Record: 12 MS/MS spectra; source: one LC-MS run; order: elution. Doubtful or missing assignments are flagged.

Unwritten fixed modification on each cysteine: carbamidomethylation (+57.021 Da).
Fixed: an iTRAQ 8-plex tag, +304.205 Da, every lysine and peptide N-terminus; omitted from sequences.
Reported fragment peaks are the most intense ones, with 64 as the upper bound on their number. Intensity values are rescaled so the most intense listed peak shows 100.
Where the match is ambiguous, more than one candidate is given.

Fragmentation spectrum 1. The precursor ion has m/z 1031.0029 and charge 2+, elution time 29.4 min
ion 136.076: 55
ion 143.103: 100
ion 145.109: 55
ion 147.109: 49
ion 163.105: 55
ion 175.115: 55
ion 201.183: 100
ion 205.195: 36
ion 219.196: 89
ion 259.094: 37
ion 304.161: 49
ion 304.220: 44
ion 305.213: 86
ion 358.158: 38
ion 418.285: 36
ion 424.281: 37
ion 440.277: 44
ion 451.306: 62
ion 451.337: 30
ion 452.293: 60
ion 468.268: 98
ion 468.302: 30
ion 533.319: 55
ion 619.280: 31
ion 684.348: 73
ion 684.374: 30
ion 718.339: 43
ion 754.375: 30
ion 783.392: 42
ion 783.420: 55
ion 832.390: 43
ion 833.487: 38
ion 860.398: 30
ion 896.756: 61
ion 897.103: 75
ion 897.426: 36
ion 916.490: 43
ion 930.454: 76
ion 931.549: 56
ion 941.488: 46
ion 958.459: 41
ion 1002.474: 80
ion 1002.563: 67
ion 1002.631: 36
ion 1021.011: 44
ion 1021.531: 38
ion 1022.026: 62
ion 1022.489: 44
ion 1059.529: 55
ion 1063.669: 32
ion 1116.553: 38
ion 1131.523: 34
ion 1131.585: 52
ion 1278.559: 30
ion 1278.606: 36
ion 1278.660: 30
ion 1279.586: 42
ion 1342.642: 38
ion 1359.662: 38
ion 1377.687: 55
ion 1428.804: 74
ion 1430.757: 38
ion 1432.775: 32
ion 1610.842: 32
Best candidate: YSEVFEGINVNSNER (99%)
Peak annotations:
- 175.115: y1
- 304.161: y2
- 619.280: y5
- 718.339: y6
- 832.390: y7
- 1131.523: y10
- 1278.606: y11
- 1377.687: y12
- 468.268: b1
- 684.348: b3
- 783.420: b4
- 1059.529: b6
- 1116.553: b7
- 1359.662: y12-H2O
- 440.277: a1
- 1022.026: p-H2O++
- 1022.489: p-NH3++
- 136.076: imm(Y)
- 305.213: cleaved tag

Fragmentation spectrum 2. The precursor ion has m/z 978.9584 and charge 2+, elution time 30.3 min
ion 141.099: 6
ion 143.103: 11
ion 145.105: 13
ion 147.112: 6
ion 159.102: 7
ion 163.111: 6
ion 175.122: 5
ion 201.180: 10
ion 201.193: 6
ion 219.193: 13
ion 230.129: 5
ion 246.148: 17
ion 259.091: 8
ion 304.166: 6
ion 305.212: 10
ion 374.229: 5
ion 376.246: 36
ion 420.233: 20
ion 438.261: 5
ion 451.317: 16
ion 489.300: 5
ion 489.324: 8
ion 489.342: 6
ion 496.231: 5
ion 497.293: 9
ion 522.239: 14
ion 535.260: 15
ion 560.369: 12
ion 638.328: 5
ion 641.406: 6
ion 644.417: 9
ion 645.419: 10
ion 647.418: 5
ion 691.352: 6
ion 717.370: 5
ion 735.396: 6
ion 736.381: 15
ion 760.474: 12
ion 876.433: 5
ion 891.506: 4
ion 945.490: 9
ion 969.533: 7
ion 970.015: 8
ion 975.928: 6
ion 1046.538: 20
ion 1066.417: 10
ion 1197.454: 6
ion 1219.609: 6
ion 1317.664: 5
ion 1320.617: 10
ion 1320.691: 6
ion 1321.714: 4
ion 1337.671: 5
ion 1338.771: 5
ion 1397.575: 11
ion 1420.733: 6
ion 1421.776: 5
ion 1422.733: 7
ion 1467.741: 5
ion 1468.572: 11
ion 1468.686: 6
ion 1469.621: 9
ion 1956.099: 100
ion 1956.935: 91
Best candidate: AIASLMGGGEEDSEMR (99%)
Peak annotations:
- 175.122: y1
- 522.239: y4
- 1066.417: y10
- 1197.454: y11
- 1397.575: y13
- 1468.572: y14
- 376.246: b1
- 489.342: b2
- 560.369: b3
- 647.418: b4
- 760.474: b5
- 891.506: b6
- 1320.691: b11
- 1956.935: p
- 305.212: cleaved tag
- 1321.714: b11 isotope

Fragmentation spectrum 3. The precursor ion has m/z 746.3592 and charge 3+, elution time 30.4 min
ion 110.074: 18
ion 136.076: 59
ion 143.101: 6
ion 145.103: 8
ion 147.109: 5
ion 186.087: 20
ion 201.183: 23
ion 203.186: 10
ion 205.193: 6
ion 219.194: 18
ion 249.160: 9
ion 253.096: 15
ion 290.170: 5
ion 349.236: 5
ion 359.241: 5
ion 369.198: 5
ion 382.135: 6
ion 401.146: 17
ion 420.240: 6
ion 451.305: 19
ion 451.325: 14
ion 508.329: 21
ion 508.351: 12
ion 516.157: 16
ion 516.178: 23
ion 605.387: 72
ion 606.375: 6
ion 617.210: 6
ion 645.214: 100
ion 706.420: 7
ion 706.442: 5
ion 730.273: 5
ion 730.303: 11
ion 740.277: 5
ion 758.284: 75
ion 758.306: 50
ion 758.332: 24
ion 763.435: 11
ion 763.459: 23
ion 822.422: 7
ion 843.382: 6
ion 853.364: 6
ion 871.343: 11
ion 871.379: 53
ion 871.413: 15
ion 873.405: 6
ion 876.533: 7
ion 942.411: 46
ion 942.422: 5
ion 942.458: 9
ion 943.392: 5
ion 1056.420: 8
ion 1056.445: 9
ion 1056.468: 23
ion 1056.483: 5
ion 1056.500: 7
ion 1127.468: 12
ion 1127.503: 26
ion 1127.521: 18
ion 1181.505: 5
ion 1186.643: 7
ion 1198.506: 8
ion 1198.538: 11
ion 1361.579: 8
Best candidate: DLQFSGSNFDGVEQYAR (60%)
Peak annotations:
- 822.422: y7
- 1198.538: y10
- 420.240: b1
- 1181.505: y10-NH3
- 136.076: imm(Y)

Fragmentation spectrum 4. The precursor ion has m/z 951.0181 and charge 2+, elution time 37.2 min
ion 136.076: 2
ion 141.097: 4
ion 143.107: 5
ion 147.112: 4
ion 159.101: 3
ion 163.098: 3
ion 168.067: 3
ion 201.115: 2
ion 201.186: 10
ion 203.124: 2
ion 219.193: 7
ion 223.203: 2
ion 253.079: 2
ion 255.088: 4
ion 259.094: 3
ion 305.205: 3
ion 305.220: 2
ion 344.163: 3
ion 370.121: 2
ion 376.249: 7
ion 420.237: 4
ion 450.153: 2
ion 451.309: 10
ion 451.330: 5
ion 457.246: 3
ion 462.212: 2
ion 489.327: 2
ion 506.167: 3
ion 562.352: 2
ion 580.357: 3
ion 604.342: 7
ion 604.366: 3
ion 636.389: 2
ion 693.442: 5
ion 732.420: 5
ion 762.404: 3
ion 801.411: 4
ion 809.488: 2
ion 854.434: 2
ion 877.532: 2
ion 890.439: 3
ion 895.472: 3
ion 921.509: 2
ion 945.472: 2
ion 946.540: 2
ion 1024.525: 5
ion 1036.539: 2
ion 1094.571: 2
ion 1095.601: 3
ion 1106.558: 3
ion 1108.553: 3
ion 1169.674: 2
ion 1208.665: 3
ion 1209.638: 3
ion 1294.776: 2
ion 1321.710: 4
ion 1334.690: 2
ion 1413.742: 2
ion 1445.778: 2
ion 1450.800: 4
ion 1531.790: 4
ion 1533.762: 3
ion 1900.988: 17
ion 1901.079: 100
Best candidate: ALDQYEALLEK (99%)
Peak annotations:
- 451.309: y1
- 580.357: y2
- 693.442: y3
- 877.532: y5
- 1169.674: y7
- 376.249: b1
- 489.327: b2
- 604.366: b3
- 732.420: b4
- 895.472: b5
- 1024.525: b6
- 1095.601: b7
- 1208.665: b8
- 1321.710: b9
- 1450.800: b10
- 562.352: y2-H2O
- 1901.079: p
- 136.076: imm(Y)

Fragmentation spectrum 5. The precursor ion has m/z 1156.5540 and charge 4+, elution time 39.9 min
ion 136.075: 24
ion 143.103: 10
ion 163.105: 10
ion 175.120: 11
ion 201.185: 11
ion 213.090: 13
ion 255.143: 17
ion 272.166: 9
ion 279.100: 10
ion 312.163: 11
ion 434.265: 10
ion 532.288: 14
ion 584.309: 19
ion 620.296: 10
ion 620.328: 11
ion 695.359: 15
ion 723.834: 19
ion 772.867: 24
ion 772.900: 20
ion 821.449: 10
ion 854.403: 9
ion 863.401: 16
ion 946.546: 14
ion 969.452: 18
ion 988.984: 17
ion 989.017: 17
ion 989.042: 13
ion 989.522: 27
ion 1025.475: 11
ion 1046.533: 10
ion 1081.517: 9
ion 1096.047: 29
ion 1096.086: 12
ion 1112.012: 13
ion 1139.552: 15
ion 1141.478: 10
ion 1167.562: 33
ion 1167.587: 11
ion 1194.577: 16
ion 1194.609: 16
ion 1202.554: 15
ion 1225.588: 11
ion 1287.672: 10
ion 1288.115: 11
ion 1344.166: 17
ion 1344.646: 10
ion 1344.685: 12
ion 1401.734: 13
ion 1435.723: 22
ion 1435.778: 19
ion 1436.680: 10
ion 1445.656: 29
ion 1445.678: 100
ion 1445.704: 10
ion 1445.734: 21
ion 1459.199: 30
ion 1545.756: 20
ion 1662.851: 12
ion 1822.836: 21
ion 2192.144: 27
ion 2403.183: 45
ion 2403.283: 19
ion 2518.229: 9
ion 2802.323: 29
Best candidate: EADRIYDYDVYNDLGNPDVDNSLARPILGGSSEYPYPR (99%)
Peak annotations:
- 175.120: y1
- 272.166: y2
- 532.288: y4
- 695.359: y5
- 1225.588: y11
- 1435.723: y13
- 1662.851: y15
- 989.017: y18++
- 1046.533: y19++
- 1096.047: y20++
- 2403.183: y22
- 1287.672: y24++
- 1344.166: y25++
- 2802.323: y26
- 1401.734: y26++
- 434.265: b1
- 620.328: b3
- 1167.587: b7
- 584.309: b7++
- 1445.678: b9
- 772.867: b10++
- 854.403: b11++
- 1025.475: b14++
- 255.143: y2-NH3
- 213.090: int(PD)
- 279.100: int(YD)
- 136.075: imm(Y)
- 989.522: y18++ isotope
- 1344.646: y25++ isotope
- 1344.685: y25++ isotope

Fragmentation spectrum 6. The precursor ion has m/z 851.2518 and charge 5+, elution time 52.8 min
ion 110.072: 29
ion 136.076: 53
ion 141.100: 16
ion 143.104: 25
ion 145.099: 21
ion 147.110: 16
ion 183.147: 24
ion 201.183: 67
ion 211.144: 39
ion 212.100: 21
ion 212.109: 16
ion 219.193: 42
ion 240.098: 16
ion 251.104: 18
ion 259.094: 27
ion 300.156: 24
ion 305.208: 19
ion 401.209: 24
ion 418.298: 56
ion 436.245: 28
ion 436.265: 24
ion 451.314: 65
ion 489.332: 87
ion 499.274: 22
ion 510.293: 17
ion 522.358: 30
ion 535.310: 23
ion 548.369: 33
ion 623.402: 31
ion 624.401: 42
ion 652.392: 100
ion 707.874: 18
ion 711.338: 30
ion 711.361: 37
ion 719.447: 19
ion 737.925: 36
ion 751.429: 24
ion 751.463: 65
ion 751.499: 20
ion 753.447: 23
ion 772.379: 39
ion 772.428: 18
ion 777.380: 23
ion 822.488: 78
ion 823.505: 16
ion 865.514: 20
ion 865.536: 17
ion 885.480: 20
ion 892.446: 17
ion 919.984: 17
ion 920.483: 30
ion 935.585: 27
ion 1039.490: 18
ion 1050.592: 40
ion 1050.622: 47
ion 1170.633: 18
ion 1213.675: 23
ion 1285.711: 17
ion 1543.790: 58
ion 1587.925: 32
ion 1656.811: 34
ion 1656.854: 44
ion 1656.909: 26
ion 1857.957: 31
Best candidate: MVLAASGVDHEELLSVAEPLLADLPNVPRPHEPK (90%)
Peak annotations:
- 451.314: y1
- 548.369: y2
- 737.925: y10++
- 1587.925: y11
- 436.245: b1
- 535.310: b2
- 719.447: b4
- 1285.711: b10
- 707.874: b11++
- 1543.790: b12
- 772.379: b12++
- 1656.854: b13
- 885.480: b14++
- 1050.592: y6-NH3
- 919.984: b15-H2O++
- 300.156: int(VAE)
- 510.293: int(PLLAD)
- 110.072: imm(H)
- 305.208: cleaved tag
- 920.483: b15-H2O++ isotope
Further peaks fit a co-eluting peptide: NYEPPANFYYEVNDDSPIVQDDVNLFDYNVPER, charge 5, m/z 851.78; its peaks: y3 401.209, b3 711.361, y6 777.380, y8 1039.490

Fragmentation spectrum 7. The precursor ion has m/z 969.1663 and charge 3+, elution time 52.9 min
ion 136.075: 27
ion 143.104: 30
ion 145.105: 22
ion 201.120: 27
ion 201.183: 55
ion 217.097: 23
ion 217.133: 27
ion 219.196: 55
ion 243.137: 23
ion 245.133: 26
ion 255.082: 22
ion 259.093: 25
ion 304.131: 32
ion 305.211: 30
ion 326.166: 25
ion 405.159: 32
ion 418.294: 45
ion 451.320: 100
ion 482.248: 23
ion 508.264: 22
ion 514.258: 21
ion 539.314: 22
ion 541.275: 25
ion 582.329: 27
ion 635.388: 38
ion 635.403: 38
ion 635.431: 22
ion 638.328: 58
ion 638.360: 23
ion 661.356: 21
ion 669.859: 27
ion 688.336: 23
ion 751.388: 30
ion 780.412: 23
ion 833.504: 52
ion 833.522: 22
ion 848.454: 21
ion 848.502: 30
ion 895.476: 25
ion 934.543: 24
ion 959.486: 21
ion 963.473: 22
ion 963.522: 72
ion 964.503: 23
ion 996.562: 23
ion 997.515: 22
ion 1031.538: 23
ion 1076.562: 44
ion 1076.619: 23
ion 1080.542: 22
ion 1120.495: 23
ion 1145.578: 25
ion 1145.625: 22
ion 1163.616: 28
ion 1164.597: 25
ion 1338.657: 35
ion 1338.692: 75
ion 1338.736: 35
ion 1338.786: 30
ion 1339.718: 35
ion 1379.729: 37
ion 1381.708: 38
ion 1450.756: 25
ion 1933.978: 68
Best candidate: EGFPLDLSFSAVPFCTPTPSK (99%)
Peak annotations:
- 451.320: y1
- 635.403: y3
- 833.504: y5
- 934.543: y6
- 1338.692: y9
- 669.859: y9++
- 638.360: b3
- 848.502: b5
- 963.522: b6
- 1076.619: b7
- 1163.616: b8
- 1076.562: y7-H2O
- 661.356: y9-NH3++
- 1145.625: b8-H2O
- 1379.729: b10-H2O
- 1450.756: b11-H2O
- 405.159: int(PFC)
- 305.211: cleaved tag

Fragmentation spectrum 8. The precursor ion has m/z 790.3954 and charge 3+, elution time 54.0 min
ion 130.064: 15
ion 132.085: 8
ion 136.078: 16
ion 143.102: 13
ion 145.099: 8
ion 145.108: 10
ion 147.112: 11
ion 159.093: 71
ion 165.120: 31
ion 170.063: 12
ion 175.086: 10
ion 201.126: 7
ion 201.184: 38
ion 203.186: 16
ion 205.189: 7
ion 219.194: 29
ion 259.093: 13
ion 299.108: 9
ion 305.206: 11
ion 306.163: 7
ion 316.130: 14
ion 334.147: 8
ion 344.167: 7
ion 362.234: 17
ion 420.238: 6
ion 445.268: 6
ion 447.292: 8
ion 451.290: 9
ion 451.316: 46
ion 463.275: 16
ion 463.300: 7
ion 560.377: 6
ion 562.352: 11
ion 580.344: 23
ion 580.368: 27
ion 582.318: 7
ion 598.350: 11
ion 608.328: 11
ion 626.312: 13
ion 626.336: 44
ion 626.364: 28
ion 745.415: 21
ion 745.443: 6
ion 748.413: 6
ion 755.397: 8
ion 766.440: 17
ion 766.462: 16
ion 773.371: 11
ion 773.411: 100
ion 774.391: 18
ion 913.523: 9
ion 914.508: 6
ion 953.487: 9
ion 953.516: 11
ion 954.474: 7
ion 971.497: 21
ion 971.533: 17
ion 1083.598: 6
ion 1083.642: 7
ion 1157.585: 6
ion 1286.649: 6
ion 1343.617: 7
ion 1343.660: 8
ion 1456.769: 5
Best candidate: GTYFPTWEGLFWEK (99%)
Peak annotations:
- 451.316: y1
- 580.368: y2
- 766.440: y3
- 913.523: y4
- 1083.598: y6
- 362.234: b1
- 463.275: b2
- 626.336: b3
- 773.411: b4
- 971.497: b6
- 1157.585: b7
- 1286.649: b8
- 1343.660: b9
- 1456.769: b10
- 562.352: y2-H2O
- 748.413: y3-H2O
- 445.268: b2-H2O
- 608.328: b3-H2O
- 755.397: b4-H2O
- 953.516: b6-H2O
- 598.350: a3
- 745.415: a4
- 316.130: int(WE)
- 136.078: imm(Y)
- 159.093: imm(W)

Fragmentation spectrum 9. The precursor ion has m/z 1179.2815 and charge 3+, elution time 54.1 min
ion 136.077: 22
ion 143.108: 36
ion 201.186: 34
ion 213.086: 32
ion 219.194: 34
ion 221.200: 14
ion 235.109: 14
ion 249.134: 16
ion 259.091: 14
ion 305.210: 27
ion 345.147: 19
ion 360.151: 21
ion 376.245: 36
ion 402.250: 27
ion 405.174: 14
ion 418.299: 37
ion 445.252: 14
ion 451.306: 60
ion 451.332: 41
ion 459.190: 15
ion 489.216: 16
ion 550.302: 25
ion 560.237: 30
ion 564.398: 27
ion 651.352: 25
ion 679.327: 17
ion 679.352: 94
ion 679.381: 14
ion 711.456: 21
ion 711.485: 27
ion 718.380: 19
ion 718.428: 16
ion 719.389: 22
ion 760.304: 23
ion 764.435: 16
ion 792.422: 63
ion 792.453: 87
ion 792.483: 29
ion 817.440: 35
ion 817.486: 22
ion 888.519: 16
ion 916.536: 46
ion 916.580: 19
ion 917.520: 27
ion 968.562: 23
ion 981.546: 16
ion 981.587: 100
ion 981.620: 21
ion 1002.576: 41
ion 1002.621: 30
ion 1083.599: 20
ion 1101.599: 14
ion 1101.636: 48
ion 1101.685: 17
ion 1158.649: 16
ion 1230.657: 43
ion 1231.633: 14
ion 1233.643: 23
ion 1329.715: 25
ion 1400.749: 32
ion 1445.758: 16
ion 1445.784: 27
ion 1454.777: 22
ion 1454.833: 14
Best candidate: LANDVVPGYSFGCVNAISGESIPAQGLLGLGR (90%)
Peak annotations:
- 402.250: y4
- 981.587: y10
- 1454.777: y15
- 418.299: b1
- 718.380: b4
- 817.486: b5
- 916.536: b6
- 1233.643: b9
- 719.389: y15-NH3++
- 917.520: y19-H2O++
- 1400.749: y28-H2O++
- 405.174: int(PGYS)
- 136.077: imm(Y)
- 305.210: cleaved tag

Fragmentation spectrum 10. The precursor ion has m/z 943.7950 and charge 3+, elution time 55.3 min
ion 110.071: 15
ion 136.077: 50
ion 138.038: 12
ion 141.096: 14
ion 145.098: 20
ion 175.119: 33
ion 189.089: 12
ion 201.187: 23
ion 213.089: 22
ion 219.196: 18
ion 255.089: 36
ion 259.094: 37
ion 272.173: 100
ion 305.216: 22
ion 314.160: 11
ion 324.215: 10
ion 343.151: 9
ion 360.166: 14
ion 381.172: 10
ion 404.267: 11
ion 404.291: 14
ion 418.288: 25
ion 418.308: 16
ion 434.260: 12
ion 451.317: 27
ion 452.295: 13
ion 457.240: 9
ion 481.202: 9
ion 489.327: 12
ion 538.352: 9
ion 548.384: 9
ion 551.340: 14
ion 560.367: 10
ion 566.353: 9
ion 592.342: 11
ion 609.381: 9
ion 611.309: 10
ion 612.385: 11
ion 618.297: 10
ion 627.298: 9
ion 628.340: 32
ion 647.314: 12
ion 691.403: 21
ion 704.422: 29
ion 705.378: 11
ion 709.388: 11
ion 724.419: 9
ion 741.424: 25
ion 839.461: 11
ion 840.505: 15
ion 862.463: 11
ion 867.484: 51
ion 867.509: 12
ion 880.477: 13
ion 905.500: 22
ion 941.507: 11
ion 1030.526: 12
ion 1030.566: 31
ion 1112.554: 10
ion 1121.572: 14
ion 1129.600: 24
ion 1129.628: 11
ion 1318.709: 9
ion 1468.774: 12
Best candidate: IAASGYYVVVPDFFYGEPYDPR (90%)
Peak annotations:
- 175.119: y1
- 272.173: y2
- 647.314: y5
- 418.288: b1
- 489.327: b2
- 560.367: b3
- 704.422: b5
- 867.484: b6
- 1030.566: b7
- 1129.628: b8
- 136.077: imm(Y)
- 305.216: cleaved tag

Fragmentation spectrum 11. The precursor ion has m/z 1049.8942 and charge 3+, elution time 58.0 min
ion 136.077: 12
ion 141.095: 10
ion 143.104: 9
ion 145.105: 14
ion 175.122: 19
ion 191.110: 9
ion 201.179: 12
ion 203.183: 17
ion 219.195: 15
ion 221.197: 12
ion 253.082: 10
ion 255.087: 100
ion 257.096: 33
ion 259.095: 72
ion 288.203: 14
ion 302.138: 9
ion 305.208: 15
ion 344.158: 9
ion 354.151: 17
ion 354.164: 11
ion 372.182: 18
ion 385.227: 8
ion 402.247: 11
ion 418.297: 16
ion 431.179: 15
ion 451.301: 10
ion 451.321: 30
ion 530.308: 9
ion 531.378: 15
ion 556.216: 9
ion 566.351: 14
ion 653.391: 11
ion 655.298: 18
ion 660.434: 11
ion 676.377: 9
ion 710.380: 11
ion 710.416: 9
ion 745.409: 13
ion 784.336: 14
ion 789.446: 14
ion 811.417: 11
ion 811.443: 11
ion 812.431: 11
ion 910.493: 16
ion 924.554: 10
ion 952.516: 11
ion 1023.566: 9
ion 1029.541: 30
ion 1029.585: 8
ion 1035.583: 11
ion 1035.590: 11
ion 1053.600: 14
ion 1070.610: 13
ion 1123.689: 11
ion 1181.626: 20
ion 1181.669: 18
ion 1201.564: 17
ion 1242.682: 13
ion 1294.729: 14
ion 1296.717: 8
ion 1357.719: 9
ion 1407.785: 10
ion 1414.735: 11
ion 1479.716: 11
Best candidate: LLEEYTQILVVNADNVGSNQLQNIR (99%)
Peak annotations:
- 175.122: y1
- 288.203: y2
- 402.247: y3
- 530.308: y4
- 1029.541: y9
- 1242.682: y11
- 1357.719: y12
- 418.297: b1
- 531.378: b2
- 660.434: b3
- 789.446: b4
- 952.516: b5
- 1053.600: b6
- 1181.626: b7
- 1294.729: b8
- 1407.785: b9
- 385.227: y3-NH3
- 812.431: y15-H2O++
- 1035.583: b6-H2O
- 354.164: int(LEE-H2O)
- 372.182: int(LEE)
- 136.077: imm(Y)
- 305.208: cleaved tag

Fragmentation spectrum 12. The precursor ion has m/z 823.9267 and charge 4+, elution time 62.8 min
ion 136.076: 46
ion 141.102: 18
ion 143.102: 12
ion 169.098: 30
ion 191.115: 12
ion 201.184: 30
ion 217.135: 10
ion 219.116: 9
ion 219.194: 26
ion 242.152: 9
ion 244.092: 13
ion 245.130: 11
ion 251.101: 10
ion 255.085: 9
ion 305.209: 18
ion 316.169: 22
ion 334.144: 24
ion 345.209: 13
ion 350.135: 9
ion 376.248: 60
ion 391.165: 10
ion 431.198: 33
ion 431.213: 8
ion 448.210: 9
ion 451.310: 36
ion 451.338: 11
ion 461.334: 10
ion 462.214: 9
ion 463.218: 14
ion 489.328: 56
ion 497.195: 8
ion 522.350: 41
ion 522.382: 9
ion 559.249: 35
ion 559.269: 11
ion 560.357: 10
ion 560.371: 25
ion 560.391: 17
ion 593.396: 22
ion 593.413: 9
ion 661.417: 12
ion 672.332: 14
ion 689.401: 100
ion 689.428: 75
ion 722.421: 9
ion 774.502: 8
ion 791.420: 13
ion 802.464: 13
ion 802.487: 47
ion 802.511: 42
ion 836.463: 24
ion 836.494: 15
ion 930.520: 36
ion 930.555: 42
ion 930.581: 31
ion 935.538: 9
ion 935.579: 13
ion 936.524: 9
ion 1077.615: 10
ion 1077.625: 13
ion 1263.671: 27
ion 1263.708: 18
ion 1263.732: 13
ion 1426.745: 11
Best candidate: AIAEIQFADYIFPAFDQIVNEAAK (99%)
Peak annotations:
- 451.310: y1
- 522.350: y2
- 593.396: y3
- 722.421: y4
- 836.463: y5
- 935.538: y6
- 376.248: b1
- 489.328: b2
- 560.371: b3
- 689.401: b4
- 802.487: b5
- 930.555: b6
- 1077.625: b7
- 1263.671: b9
- 1426.745: b10
- 461.334: a2
- 661.417: a4
- 774.502: a5
- 141.102: int(PA-CO)
- 169.098: int(PA)
- 217.135: int(FP-CO)
- 244.092: int(DQ)
- 245.130: int(FP)
- 350.135: int(ADY)
- 463.218: int(ADYI)
- 497.195: int(FADY)
- 559.249: int(PAFDQ)
- 672.332: int(PAFDQI)
- 136.076: imm(Y)
- 305.209: cleaved tag

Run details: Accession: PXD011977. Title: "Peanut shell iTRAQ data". Origin (species): Arachis hypogaea. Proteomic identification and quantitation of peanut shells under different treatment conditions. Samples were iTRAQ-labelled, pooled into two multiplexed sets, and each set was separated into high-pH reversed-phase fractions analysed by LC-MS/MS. The protease here was trypsin. Tandem mass spectra were obtained on TripleTOF 5600.